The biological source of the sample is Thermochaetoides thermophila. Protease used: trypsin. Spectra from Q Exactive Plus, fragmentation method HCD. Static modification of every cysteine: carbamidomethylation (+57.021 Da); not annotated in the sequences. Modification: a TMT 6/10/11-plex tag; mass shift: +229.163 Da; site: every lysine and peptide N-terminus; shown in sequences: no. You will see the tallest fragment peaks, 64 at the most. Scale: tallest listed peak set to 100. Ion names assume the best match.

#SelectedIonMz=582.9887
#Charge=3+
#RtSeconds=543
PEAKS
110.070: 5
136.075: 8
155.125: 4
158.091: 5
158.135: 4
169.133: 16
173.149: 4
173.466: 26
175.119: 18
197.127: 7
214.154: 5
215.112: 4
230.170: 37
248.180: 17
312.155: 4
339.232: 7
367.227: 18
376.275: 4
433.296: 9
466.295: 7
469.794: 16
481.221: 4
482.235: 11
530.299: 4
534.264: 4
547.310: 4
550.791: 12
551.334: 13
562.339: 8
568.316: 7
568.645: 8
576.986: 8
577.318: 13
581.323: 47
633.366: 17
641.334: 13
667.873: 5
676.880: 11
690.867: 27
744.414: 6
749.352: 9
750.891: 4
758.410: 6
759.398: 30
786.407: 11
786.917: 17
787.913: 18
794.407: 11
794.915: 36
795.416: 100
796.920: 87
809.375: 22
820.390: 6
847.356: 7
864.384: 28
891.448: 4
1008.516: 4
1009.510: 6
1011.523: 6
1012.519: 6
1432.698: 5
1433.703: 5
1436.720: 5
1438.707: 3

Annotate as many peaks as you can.
m/z 110.07: H immonium
m/z 136.08: Y immonium
m/z 158.09: y1-NH3
m/z 175.12: y1
m/z 215.11: y2-NH3
m/z 230.17: tag ion
m/z 339.23: a1
m/z 367.23: b1
m/z 466.30: b2
m/z 469.79: b4^2
m/z 482.24: y4
m/z 576.99: prec-H2O^3
m/z 577.32: prec-NH3^3
m/z 581.32: b3
m/z 633.37: b7^2
m/z 641.33: y9^2
m/z 667.87: b8-H2O^2
m/z 676.88: b8^2
m/z 690.87: y10^2
m/z 758.41: b9^2
m/z 786.92: b10^2
m/z 809.38: y7

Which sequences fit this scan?
HVDKPTESYGR, 0.99

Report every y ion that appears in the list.
y1, y4, y7, y9 and y10.

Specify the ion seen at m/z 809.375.
The signal at m/z 809.375 corresponds to y7, namely the last 7 residues (PTESYGR), charge 1+.

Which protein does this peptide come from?
Ribulose-phosphate 3-epimerase (CTHT_0003090, G0RZI6, Chaetomium thermophilum), residues 60 to 70.